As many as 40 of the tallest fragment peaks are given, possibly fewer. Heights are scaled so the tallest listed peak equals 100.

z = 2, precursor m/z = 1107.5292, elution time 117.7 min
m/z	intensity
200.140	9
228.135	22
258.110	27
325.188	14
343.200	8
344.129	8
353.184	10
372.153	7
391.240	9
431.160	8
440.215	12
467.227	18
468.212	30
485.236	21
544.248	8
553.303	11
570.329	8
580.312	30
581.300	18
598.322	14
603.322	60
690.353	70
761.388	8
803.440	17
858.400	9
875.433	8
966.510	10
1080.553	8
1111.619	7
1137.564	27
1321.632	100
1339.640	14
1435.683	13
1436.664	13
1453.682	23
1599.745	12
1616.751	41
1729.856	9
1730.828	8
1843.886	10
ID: EGALNIYNW[Oxidation]GNYISPDMIK, 0.98
Mods: oxidation on W9 | Elemental formula: C100H148N24O31S | Calculated mass: 2213.0463 Da | Mass error: -1.1 ppm | Matched intensity: 90% | Observed mass: 2213.044 Da | Peptide ends: one end was not made by the enzyme | Residues whose order the peaks leave open: E1-A3, P15-D16, M17-K19
Annotation:
200.140	9	internal LN-CO
228.135	22	internal LN
258.110	27	b3
325.188	14	unknown
343.200	8	unknown
344.129	8	internal PDM
353.184	10	b4-H2O
372.153	7	unknown
391.240	9	y3
431.160	8	internal SPDM
440.215	12	unknown
467.227	18	b5-H2O
468.212	30	b5-NH3
485.236	21	b5
544.248	8	unknown
553.303	11	unknown
570.329	8	a6
580.312	30	b6-H2O
581.300	18	b6-NH3
598.322	14	b6
603.322	60	y5
690.353	70	y6
761.388	8	b7
803.440	17	y7
858.400	9	b8-NH3
875.433	8	b8
966.510	10	y8
1080.553	8	y9
1111.619	7	unknown
1137.564	27	y10
1321.632	100	y11-H2O
1339.640	14	y11
1435.683	13	y12-H2O
1436.664	13	y12-NH3
1453.682	23	y12
1599.745	12	y13-NH3
1616.751	41	y13
1729.856	9	y14
1730.828	8	unknown
1843.886	10	y15

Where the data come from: The protein sample was treated with trypsin for digestion. Instrument | Q Exactive.